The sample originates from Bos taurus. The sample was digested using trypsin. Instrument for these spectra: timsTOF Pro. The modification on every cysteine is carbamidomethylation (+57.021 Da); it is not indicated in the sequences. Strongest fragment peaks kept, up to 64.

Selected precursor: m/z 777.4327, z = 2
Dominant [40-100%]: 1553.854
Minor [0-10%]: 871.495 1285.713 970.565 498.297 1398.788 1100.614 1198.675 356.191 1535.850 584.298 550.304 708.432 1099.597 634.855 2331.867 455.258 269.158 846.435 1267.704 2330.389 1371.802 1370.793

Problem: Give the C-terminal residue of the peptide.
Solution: It is histidine (H).

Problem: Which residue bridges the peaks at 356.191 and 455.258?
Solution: The gap equals 99.067 and corresponds to valine (V), which has a residue mass of 99.068.

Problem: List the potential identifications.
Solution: LLRDPIYVEVSIH (0.99)

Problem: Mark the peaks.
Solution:
- y2, 269.16
- y3, 356.19
- y4, 455.26
- b4, 498.30
- b9²⁺, 550.30
- y5, 584.30
- b6, 708.43
- y7, 846.44
- b7, 871.50
- b8, 970.57
- b9, 1099.60
- b10, 1198.68
- b11-H2O, 1267.70
- b11, 1285.71
- a12, 1370.79
- a12 isotope, 1371.80
- b12, 1398.79
- prec, 1553.85

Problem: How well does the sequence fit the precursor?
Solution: The mass error is -6.7 ppm, as the calculated m/z is 777.4379.

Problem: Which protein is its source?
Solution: Zona pellucida sperm-binding protein 4 (ZP4, Q9BH11), residues 341 to 353.

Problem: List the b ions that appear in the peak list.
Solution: b4, b6, b7, b8, b9, b10, b11 and b12.

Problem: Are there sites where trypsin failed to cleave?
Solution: 1 altogether: after R3.